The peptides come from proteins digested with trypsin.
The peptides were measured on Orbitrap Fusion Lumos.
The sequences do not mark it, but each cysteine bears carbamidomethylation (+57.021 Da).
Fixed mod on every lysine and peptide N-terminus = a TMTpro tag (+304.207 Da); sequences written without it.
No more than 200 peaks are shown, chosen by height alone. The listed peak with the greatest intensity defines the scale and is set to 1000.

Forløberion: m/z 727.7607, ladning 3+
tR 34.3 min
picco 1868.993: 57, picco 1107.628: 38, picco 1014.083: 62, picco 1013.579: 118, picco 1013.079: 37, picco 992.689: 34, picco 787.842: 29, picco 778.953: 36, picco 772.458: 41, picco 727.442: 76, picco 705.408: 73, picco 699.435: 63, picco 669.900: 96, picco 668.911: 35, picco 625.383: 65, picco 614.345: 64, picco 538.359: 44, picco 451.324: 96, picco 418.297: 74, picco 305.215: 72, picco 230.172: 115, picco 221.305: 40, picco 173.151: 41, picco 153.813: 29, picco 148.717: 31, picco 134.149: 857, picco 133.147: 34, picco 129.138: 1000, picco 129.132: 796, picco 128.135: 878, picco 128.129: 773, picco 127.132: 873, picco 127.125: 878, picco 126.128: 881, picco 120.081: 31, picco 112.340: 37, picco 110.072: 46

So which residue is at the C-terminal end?
It is lysine (K).

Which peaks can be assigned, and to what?
451.324 y1 +K, 538.359 y2 +S, 625.383 y3 +S, 772.458 y4 +F, 418.297 b1 +I, 669.900 b6(2+), 705.408 b7(2+) +A, 778.953 b8(2+) +F, 120.081 imm(F), 305.215 intact tag, 126.128 tag reporter, 127.125 tag reporter, 127.132 tag reporter, 128.129 tag reporter, 128.135 tag reporter, 129.132 tag reporter, 129.138 tag reporter, 133.147 tag reporter, 134.149 tag reporter

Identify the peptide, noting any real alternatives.
IKTEEEAFSSK (99%)

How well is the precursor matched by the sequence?
Calculated m/z 727.7576 implies an error of +4.2 ppm.

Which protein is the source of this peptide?
DCN1-like protein 4 (Dcun1d4, Q8CCA0), residues 94 to 104.

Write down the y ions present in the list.
y1, y2, y3 and y4.

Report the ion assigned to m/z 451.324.
That peak, m/z 451.324, is y1: the last residue (K), charge 1+.